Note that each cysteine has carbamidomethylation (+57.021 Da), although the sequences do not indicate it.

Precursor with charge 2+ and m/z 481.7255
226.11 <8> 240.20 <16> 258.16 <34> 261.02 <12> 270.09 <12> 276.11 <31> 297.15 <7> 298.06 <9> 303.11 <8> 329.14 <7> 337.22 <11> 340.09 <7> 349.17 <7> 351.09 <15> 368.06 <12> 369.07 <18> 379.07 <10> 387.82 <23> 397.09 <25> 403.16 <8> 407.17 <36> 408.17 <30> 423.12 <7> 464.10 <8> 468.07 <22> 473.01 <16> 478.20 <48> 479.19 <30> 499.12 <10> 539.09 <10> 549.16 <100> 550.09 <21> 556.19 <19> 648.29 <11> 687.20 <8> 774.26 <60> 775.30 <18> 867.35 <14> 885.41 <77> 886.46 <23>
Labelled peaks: no assignments
Assignment: unidentified
Precursor neutral mass: 961.436 Da

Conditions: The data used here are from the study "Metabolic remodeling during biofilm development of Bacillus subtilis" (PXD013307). Derived from Bacillus subtilis subsp. subtilis NCIB 3610 = ATCC 6051 = DSM 10. Experimental condition: strain: NCIB 3610; material: pellicle biofilm cells; time: 32 h. Proteins were subjected to digestion with trypsin. Spectra were acquired by HCD fragmentation. Fragment masses are of low resolution, good to about 0.5 m/z.